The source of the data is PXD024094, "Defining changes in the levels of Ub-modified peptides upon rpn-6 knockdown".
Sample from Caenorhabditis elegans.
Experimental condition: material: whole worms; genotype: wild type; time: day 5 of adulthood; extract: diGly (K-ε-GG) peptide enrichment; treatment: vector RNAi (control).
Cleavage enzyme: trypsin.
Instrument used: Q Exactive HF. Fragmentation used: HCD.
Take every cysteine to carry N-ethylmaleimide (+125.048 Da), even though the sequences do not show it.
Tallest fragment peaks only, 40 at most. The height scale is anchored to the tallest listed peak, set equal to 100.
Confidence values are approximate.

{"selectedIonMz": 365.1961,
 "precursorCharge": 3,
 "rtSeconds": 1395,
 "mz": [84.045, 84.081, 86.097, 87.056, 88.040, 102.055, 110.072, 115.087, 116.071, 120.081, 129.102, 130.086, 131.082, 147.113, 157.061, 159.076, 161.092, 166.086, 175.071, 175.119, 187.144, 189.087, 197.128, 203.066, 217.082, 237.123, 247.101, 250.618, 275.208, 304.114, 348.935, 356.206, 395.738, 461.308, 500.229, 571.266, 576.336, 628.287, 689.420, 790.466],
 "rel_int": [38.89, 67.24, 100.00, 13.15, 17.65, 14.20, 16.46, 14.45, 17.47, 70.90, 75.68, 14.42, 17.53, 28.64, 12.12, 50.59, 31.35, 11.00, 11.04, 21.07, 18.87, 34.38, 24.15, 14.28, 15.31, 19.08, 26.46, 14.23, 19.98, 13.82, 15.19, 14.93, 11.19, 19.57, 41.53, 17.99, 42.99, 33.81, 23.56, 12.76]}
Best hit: TSDTLDSVKK (confidence 0.99)
Elemental formula: C45H80N12O19
Precursor mass error: +0.2 ppm
Intensity explained: 48%
Backbone bonds with an ion: 7 of 9
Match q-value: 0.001
Protein: Plant Late Embryo Abundant (LEA) related (lea-1, H2FLL1)
Location: 879-888
Precursor neutral mass: 1092.566 Da
Order not fixed by the main ion series: T1-S2, S7-V8
Fragment annotation: y1 at 147.113, y2 at 275.208, y4 at 461.308, y5 at 576.336, y6 at 689.420, y7 at 790.466, y7++ at 395.738, b2 at 189.087, b3 at 304.114, y1-H2O at 129.102, y1-NH3 at 130.086, a2 at 161.092, imm K-NH3 at 84.081, imm L/I at 86.097, imm D at 88.040